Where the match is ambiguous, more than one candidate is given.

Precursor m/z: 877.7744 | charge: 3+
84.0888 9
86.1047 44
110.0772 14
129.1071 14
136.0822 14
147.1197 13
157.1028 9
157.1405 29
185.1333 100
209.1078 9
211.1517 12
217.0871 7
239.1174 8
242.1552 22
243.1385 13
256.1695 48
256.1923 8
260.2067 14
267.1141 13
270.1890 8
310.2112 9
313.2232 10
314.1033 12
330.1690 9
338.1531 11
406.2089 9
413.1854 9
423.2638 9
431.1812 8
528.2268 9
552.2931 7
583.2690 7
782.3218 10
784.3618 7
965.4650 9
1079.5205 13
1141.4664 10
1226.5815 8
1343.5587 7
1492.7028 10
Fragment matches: y3 = 423.2638; y4 = 552.2931; y9 = 1079.5205; y10 = 1226.5815; y12 = 1492.7028; b3 = 256.1695
Plausible peptides:
#1 LAALGVVDSEIAHEFNANDLEYLK | high
Modified residues: none | Precursor mass error: -8.1 ppm | Cleavages seen: 6 of 23 | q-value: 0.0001 | Neutral mass: 2630.301 Da | Order not fixed by the main ion series: L1-A3, L4-A12, H13-E14, N16-L20, Y22-K24

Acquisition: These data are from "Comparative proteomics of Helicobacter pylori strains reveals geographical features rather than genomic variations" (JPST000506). The sample: organism: Helicobacter pylori. For digestion, trypsin was used.